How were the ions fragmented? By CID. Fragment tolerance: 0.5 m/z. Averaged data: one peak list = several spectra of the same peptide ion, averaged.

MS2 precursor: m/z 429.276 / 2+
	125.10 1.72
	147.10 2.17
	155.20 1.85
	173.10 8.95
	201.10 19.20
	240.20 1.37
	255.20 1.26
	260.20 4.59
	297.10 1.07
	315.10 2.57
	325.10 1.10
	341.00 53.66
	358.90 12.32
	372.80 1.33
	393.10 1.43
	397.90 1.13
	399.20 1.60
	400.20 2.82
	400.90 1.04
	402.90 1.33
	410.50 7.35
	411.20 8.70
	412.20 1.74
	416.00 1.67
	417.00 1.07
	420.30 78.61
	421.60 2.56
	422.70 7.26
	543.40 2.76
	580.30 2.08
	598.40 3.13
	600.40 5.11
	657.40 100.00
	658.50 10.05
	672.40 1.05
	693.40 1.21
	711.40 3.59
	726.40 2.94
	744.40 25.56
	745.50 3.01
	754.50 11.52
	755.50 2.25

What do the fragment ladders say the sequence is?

Charge 2+ and m/z 429.276 put the neutral mass of the precursor at 856.537 Da.

y ladder (C-terminus first), start = water + proton (19.018):
y1 147.10: +128.08 = K/Q
y2 260.20: +113.10 = L/I
y(n) 543.40: +283.20 = a gap that could be P + W
y(n) 600.40: +57.00 = G
y(n) 657.40: +57.00 = G
y(n) 744.40: +87.00 = S
Last y ion to MH+: 113.14 = L/I

b fragments, read from the N-terminus, starting with one proton (1.007):
b2 201.10: +200.09 = a gap that could be A + E, or C + P, or L/I + S, or T + V
b(n) 315.10: +114.00 = maybe N, or G + G
b(n) 598.40: +283.30 = a gap that could be P + W
b(n) 711.40: +113.00 = L/I
From the final b ion to the whole peptide (MH+ minus water): 128.13 = K/Q

Putting the steps together: LSGG<gap 283.30>L(K/Q). This is not a full sequence. Any L could be I.

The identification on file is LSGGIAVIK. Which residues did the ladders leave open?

283.30 Da is IAV, whose residues add up to 283.190.
Whole peptide: calculated 856.538 Da, measured 856.537.

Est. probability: 0.99
Fragment matches: 147.10 is y1 | 173.10 is a2 | 201.10 is b2 | 260.20 is y2 | 315.10 is b4 | 400.20 is a5 | 411.20 is b5-NH3 | 412.20 is b5-NH3 isotope | 420.30 is prec-H2O 2+ | 543.40 is y5 | 580.30 is b7-H2O | 598.40 is b7 | 600.40 is y6 | 657.40 is y7 | 658.50 is y7 isotope | 711.40 is b8 | 726.40 is y8-H2O | 744.40 is y8 | 745.50 is y8 isotope